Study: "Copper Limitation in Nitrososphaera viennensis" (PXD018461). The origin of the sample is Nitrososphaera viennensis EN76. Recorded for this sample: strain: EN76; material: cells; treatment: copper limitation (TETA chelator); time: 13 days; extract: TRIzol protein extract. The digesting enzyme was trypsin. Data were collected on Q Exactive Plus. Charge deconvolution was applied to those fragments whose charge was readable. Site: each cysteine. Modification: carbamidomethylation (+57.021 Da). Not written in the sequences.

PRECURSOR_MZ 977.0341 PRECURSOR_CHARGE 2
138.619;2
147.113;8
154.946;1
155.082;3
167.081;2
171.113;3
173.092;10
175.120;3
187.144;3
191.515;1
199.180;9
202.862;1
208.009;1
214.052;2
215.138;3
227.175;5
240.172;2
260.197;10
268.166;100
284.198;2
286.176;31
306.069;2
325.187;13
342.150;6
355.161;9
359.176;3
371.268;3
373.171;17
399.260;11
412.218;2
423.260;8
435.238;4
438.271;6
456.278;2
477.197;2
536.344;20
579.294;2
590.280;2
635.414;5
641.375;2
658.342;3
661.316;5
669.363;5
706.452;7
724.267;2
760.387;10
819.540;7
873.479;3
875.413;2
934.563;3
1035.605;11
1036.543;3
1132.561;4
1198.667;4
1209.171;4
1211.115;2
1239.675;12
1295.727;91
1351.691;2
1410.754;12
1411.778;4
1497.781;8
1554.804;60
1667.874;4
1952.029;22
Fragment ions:
147.113	y1
155.082	b2-18
171.113	int LG
173.092	b2
187.144	int TI-28
199.180	int IL-28
215.138	int TI
227.175	int IL
260.197	y2
268.166	b3-18
284.198	int ILG
286.176	b3
371.268	a4
373.171	int LGSD
399.260	b4
423.260	y3
438.271	b5-18
456.278	b5
477.197	int DPYT
536.344	y4
590.280	int PYTDL
635.414	y5
658.342	b7
661.316	int PYTDLA
706.452	y6
819.540	y7
934.563	y8
1035.605	y9
1198.667	y10
1295.727	y11
1410.754	y12
1497.781	y13
1554.804	y14
1667.874	y15
Top hit: ATILGSDPYTDLAVLYIK
Estimated confidence: very high
Modifications: none
Intensity explained: 78%
Bond coverage: 16 of 17
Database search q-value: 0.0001
Order not shown by the fragments: A1-T2